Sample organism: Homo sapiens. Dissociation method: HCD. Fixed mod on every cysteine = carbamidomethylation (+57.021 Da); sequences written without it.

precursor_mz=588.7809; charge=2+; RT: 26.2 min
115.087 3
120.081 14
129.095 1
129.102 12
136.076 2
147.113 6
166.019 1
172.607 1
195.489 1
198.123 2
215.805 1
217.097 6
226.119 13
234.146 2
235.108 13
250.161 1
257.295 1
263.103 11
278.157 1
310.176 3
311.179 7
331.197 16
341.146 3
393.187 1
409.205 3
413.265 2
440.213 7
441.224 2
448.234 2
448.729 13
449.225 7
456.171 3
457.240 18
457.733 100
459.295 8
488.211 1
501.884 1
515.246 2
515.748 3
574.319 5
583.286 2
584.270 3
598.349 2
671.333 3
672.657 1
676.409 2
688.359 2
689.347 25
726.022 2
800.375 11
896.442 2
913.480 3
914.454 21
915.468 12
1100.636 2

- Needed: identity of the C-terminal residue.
  K, lysine.

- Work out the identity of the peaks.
  120.081,immonium F
129.102,y(1)-H2O+
147.113,y(1)+
198.123,internal-PQ-CO
226.119,internal-PQ
234.146,y(2)+
235.108,a(2)+
263.103,b(2)+
331.197,y(3)+
341.146,internal-DPQ
409.205,y(7)++
448.729,y(8)-H2O++
456.171,internal-DPQN(deam)
457.733,y(8)++
459.295,y(4)+
488.211,b(4)+
515.246,y(9)++
515.748,y(9)++ M+1
574.319,y(5)+
584.270,internal-PQN(deam)DK
671.333,y(6)-H2O+
689.347,y(6)+
800.375,y(7)-NH3+
896.442,y(8)-H2O+
914.454,y(8)+

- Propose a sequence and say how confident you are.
    FDPQN(deam)DKPSK | strong

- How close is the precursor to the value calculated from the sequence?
  Theory gives m/z 588.7802; the error is then +1.2 ppm.

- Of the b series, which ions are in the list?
  b2 and b4.